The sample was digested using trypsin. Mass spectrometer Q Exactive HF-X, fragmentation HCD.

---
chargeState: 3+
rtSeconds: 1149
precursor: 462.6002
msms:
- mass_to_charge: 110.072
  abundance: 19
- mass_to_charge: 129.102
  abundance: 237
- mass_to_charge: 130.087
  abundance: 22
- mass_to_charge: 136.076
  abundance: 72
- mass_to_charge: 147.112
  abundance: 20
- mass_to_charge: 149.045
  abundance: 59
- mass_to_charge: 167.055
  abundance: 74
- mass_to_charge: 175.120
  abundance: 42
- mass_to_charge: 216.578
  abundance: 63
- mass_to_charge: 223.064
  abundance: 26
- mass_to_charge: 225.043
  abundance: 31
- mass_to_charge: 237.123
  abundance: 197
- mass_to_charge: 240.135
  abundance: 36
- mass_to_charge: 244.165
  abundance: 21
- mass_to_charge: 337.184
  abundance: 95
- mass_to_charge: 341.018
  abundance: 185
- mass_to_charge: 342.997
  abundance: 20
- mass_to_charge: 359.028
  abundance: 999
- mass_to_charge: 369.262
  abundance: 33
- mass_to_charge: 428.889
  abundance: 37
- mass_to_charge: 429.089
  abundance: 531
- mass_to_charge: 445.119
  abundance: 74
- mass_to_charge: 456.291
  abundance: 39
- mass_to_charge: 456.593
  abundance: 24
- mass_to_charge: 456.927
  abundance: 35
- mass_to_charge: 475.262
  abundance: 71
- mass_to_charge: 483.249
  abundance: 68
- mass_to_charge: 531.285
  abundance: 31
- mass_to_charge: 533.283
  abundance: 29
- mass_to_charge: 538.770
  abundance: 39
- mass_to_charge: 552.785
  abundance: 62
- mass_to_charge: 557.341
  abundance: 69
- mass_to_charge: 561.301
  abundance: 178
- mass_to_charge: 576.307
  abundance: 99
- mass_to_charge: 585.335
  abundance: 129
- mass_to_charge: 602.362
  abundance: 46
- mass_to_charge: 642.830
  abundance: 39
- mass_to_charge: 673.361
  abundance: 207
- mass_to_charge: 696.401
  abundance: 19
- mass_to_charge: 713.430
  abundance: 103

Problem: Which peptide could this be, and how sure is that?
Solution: RIVSEKPTTQAR
Confidence in the match: 0.99

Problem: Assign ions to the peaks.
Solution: 175.120 [y1] | 475.262 [y4] | 576.307 [y5] | 673.361 [y6] | 337.184 [y6++] | 369.262 [b3] | 456.291 [b4] | 585.335 [b5] | 713.430 [b6] | 696.401 [b6-NH3] | 557.341 [a5] | 456.593 [parent-H2O+++] | 456.927 [parent-NH3+++]

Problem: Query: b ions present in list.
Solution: b3, b4, b5 and b6.

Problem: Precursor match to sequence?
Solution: Calculation gives m/z 462.6002, hence an error of +0.1 ppm.

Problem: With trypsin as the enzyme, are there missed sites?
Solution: 1, C-terminal to R1.